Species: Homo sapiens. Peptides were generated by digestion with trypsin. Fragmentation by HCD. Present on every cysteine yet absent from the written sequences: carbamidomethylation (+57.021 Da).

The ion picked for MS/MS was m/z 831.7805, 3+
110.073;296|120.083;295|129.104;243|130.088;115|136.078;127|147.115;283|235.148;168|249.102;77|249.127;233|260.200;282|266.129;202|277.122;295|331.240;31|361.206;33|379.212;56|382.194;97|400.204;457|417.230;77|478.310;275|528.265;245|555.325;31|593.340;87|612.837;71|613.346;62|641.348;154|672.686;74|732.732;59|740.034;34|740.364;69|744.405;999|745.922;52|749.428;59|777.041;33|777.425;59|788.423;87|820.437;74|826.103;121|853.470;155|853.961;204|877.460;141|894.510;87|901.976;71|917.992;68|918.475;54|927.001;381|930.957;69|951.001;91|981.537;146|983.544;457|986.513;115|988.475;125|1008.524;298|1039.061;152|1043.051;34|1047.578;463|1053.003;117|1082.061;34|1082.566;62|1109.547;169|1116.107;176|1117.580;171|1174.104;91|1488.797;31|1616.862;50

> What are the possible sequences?
YVHQLFSQHYRATIGVDFALK [firm, 99%]

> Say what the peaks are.
y1 at 147.115; y2 at 260.200; y3 at 331.240; y4 at 478.310; y5 at 593.340; y7 at 749.428; y13(2+) at 745.922; y15(2+) at 853.470; y16(2+) at 927.001; y17(2+) at 983.544; y18(2+) at 1047.578; y19(2+) at 1116.107; y19(3+) at 744.405; b3 at 400.204; b4 at 528.265; b5 at 641.348; b6 at 788.423; b16(2+) at 951.001; b17(2+) at 1008.524; b18(2+) at 1082.061; b19(2+) at 1117.580; y1-H2O at 129.104; y1-NH3 at 130.088; y16-H2O(2+) at 917.992; y18-NH3(2+) at 1039.061; b3-H2O at 382.194; a2 at 235.148; precursor-NH3(3+) at 826.103; internal HQ at 266.129; internal HQL at 379.212; imm H at 110.073; imm F at 120.083; imm Y at 136.078; b18(2+) isotope at 1082.566